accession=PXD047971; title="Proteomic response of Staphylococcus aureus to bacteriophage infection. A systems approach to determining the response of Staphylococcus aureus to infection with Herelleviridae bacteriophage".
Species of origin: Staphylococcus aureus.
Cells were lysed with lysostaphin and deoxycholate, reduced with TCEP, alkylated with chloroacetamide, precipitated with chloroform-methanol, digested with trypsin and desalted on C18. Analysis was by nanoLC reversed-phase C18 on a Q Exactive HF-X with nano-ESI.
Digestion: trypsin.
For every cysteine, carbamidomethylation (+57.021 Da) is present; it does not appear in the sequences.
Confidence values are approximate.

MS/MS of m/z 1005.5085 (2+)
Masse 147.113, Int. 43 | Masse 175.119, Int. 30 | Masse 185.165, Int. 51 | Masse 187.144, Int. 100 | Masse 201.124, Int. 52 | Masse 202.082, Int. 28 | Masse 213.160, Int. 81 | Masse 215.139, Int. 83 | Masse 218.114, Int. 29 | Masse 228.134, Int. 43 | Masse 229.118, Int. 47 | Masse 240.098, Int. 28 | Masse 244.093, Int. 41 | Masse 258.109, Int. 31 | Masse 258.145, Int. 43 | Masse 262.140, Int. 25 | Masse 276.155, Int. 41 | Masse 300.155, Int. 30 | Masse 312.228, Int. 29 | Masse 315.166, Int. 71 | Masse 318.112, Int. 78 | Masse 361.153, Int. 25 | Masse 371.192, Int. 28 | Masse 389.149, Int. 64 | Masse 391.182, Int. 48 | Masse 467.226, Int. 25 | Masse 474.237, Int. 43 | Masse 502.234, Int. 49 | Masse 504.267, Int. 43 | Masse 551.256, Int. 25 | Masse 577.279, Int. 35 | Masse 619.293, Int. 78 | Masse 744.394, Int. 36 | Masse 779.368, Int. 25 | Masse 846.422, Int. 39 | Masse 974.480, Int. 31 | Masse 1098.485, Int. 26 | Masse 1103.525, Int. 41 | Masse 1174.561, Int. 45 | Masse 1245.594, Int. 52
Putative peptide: TLLNPTQFNYQLSIDDK
Posterior probability: 90%
Mods: none | Elemental formula: C90H140N22O30 | Calculated mass: 2009.0106 Da | Protein match: Putative lipid kinase SAV0726 (SAV0726, Q99VP7) | Location: 176-192 | Neutral mass: 2009.002 Da | Residues the ladder does not order: T1-L2, L3-L12, S13-D15
Annotated peaks: y1 at 147.11, y2 at 262.14, y5 at 577.28, b2 at 215.14, a2 at 187.14
Likely also present: MADAILEGQQGVSNEEVAAEQNIDLDEK, charge 3, m/z 1006.14; its peaks: y2 at 276.16, b3 at 318.11, b4 at 389.15, y3 at 391.18, b5 at 502.23, y4 at 504.27, y5 at 619.29, y7 at 846.42, y8 at 974.48, y9 at 1103.53, y10 at 1174.56, y11 at 1245.59